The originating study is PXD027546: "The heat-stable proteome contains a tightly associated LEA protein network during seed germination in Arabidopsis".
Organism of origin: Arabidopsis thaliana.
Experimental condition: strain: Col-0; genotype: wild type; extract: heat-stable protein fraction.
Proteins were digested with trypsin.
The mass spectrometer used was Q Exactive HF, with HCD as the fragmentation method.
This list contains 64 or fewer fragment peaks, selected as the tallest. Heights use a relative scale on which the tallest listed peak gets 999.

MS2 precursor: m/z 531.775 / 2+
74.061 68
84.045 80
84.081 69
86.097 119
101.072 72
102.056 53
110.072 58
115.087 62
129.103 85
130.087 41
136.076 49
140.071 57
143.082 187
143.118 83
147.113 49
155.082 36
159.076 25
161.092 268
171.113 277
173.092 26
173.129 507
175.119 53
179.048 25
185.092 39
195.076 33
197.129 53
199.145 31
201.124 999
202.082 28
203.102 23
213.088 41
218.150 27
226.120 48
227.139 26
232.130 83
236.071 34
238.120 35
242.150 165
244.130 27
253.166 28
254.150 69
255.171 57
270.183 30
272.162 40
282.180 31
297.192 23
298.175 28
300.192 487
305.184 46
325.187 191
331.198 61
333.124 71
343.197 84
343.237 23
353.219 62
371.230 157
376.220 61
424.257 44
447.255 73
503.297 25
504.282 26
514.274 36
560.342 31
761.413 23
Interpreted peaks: y1 +K = 147.113; y2 +A = 218.150; y3 +S = 305.184; y4 +A = 376.220; y5 +A = 447.255; y6 +I = 560.342; y8 +SN = 761.413; y1-H2O = 129.103; y1-NH3 = 130.087; y2-NH3 = 201.124; y6-NH3 2+ = 272.162; b2-H2O = 213.088; a1 = 102.056; a2 = 203.102; IAAS internal = 343.197; imm(T) = 74.061; imm(E-H2O) = 84.045; imm(K-NH3) = 84.081; imm(L/I) = 86.097
Candidates:
  ETASNIAASAK: 99%
Modified residues: none | Elemental formula: C43H75N13O18 | Theoretical neutral mass: 1061.5353 Da | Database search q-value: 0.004 | Protein: Late embryogenesis abundant protein 46 (LEA46, Q9FG31) | Residues: 6-16